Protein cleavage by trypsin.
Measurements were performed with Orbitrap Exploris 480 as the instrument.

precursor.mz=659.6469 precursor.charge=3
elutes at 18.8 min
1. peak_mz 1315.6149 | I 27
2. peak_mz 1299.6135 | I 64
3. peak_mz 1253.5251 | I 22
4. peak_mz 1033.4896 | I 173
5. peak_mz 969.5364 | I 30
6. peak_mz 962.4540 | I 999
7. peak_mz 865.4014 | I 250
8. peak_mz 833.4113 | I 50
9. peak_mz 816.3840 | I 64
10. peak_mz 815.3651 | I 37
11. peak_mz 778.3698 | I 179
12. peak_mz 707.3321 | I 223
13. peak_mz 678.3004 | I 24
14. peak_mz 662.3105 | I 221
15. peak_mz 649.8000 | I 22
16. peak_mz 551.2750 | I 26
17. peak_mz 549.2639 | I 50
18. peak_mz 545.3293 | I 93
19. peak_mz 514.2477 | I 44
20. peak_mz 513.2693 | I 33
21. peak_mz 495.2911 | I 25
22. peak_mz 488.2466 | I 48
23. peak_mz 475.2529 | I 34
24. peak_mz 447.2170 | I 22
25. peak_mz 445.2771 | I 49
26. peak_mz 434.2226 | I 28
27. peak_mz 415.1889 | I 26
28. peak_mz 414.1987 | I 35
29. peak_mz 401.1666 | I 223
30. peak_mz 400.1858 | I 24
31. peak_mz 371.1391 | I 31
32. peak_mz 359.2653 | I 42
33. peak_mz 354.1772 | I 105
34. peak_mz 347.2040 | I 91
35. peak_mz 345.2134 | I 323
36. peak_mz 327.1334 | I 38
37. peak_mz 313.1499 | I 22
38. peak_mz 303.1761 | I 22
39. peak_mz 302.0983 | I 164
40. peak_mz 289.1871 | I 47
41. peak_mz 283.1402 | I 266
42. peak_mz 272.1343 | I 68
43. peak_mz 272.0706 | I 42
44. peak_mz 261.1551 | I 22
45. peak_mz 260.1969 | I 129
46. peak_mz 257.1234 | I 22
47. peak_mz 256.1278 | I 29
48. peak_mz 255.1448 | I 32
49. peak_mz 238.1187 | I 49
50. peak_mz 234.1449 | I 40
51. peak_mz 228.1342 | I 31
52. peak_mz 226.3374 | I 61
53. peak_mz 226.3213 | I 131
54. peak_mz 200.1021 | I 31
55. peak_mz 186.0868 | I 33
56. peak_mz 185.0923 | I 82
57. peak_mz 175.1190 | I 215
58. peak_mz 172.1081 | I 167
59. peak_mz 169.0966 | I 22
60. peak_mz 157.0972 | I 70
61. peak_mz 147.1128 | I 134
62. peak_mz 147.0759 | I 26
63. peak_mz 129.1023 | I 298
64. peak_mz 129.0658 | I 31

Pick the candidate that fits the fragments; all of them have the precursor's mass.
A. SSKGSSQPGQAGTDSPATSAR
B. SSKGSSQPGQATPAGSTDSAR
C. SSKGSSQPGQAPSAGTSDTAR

Answer: C
The counts of b and y ions that match are 7 for A, 8 for B and 12 for C.

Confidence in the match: 99%
Identified fragments:
962.4540 y10
283.1402 internal QPG
865.4014 y9
707.3321 y7
662.3105 b7
175.1190 y1
778.3698 y8
1033.4896 y11
172.1081 internal QA-CO
354.1772 internal PGQA
347.2040 y3
185.0923 internal PS
157.0972 internal PS-CO
816.3840 b9
549.2639 y5
238.1187 internal APS-H2O
414.1987 internal PSAGT
186.0868 internal GQ
200.1021 internal QA
129.0658 internal AG
256.1278 internal APS
1315.6149 y14
147.0759 a2
400.1858 b9-NH3++
447.2170 b5
649.8000 y14-NH3++
313.1499 internal SQP
169.0966 internal AP
257.1234 internal GQA